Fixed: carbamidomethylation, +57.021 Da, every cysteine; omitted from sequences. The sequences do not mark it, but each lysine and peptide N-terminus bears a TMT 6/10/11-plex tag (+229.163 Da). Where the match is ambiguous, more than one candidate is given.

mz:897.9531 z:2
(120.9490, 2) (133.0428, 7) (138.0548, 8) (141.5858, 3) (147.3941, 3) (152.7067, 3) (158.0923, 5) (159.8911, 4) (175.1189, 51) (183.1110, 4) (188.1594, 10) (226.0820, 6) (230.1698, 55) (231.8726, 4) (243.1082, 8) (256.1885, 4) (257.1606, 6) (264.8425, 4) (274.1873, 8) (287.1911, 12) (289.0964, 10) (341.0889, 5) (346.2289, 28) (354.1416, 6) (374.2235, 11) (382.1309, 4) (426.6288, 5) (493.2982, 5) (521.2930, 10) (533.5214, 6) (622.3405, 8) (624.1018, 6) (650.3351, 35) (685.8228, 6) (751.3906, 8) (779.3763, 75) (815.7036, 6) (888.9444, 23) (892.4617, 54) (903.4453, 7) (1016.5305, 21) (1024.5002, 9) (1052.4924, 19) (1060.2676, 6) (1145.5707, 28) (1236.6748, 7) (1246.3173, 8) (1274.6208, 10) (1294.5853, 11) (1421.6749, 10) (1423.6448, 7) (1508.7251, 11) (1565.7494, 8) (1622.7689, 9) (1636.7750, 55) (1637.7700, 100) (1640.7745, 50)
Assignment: GSFEELCQNQVVR
Posterior probability: 0.99
Not ruled out: none
Modified residues: only the fixed ones; Bonds covered: 10 of 12; Protein: Long-chain-fatty-acid--CoA ligase 5 (ACSL5, Q9ULC5); Residues: 604-616; Species: Homo sapiens; Measured neutral mass: 1793.892 Da; Residues whose order the peaks leave open: Q8-N9, Q10-V11
Fragment annotation:
133.0428  imm. C(cam)
158.0923  y1-NH3
175.1189  y1
230.1698  intact tag
243.1082  internal QN
257.1606  y2-NH3
274.1873  y2
287.1911  b1
289.0964  internal CQ
346.2289  a2
374.2235  b2
493.2982  a3
521.2930  b3
622.3405  a4
650.3351  b4
779.3763  b5
888.9444  parent-H2O(2+)
892.4617  b6
903.4453  y7
1016.5305  y8
1024.5002  a7
1052.4924  b7
1145.5707  y9
1274.6208  y10
1294.5853  b9
1421.6749  y11
1508.7251  y12

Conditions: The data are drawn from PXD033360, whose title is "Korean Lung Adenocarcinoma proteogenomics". Source species: Homo sapiens. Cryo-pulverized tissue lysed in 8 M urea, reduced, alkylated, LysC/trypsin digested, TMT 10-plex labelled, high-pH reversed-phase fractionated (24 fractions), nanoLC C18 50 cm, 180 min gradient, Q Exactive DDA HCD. Sample conditions: material: lung tissue; clinical group: never-smoker lung adenocarcinoma without EGFR or ALK alteration; extract: tryptic peptides, high-pH reversed-phase fraction, global proteome; fraction: 6. Proteins were subjected to digestion with trypsin. MS instrument: Q Exactive | fragmentation: HCD.